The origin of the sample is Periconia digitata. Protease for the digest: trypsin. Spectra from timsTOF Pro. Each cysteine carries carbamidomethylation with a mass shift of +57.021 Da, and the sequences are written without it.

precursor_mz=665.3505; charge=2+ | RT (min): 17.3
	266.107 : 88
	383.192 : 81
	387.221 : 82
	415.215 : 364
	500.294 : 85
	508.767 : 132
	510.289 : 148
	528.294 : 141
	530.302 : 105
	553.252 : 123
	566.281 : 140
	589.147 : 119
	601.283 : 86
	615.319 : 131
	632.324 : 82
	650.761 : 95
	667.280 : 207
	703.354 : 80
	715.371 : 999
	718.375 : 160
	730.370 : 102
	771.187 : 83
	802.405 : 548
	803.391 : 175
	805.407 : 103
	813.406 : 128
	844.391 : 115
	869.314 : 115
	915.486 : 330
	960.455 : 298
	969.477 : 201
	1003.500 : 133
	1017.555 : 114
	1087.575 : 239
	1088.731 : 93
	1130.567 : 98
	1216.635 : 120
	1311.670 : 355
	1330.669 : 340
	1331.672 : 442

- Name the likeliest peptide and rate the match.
  IEATLSPAPTSSR
Estimated confidence: confident

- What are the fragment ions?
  [(715.371, "y7"), (802.405, "y8"), (415.215, "b4"), (915.486, "y9"), (1087.575, "y11"), (510.289, "b5-H2O"), (528.294, "b5"), (508.767, "y10++"), (1216.635, "y12"), (601.283, "y6-NH3"), (387.221, "a4")]

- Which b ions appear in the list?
  b4 and b5.

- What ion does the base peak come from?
  The annotation at m/z 715.371 is y7, which stands for the last 7 residues (PAPTSSR), charge 1+.